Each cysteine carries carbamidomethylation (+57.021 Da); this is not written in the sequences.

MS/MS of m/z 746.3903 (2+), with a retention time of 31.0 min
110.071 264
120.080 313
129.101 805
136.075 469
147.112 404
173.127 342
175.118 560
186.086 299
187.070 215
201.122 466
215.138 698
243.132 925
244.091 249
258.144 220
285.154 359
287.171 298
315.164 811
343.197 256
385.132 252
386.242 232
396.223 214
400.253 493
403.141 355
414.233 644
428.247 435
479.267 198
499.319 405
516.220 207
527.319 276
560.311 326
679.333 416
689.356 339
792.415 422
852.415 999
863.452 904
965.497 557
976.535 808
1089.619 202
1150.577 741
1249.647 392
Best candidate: IEVGQIYEGTVQR
How sure: confident
Other possibilities: nothing close
Molecular formula: C65H106N18O22
Precursor error: -4.6 ppm
Matched intensity: 37%
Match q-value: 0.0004
Precursor neutral mass: 1490.766 Da
Residues whose order the peaks leave open: I1-E2, G4-Q5, G9-Q12
Assigned peaks: 136.075 [Imm-Y], 175.118 [y1], 215.138 [a2], 243.132 [b2], 258.144 [int. GTV], 285.154 [int. VGQ], 560.311 [y5], 689.356 [y6], 852.415 [y7], 965.497 [y8], 1150.577 [y10], 1249.647 [y11]

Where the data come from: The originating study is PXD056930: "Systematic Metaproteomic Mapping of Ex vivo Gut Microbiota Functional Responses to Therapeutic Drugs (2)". Experimental condition: organism: human gut metagenome; material: feces (ex vivo cultured gut microbiota). For digestion, trypsin was used. These are HCD spectra acquired on Orbitrap Exploris 480.